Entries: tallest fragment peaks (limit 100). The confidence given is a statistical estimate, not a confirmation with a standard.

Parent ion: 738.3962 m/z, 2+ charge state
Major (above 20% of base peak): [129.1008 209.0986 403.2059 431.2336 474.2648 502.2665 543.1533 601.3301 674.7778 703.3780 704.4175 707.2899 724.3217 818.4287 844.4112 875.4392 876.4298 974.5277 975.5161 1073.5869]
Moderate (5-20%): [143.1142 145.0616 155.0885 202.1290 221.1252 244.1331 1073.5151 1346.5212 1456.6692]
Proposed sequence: APYAVVGDATVEKR (fairly confident, 90%)
Modifications: none
Molecular formula: C65H106N18O21
Monoisotopic mass: 1474.7780 Da
Precursor mass error: -0.1 ppm
Share of listed intensity explained: 47%
Bonds covered: 5 of 13
Measured neutral mass: 1474.778 Da
Order not shown by the fragments: A1-A4, D8-A9, T10-R14
Peak labels: 974.5277 is y(9); 875.4392 is y(8); 1073.5869 is y(10); 502.2665 is b(5); 474.2648 is a(5); 818.4287 is y(7); 601.3301 is b(6); 844.4112 is b(9)

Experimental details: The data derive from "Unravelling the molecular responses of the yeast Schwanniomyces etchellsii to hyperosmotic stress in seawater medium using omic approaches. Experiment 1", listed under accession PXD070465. Sample conditions: organism: Schwanniomyces etchellsii; strain: CECT 11406; material: yeast cells. Proteins were subjected to digestion with trypsin. Acquisition was done on TripleTOF 6600+.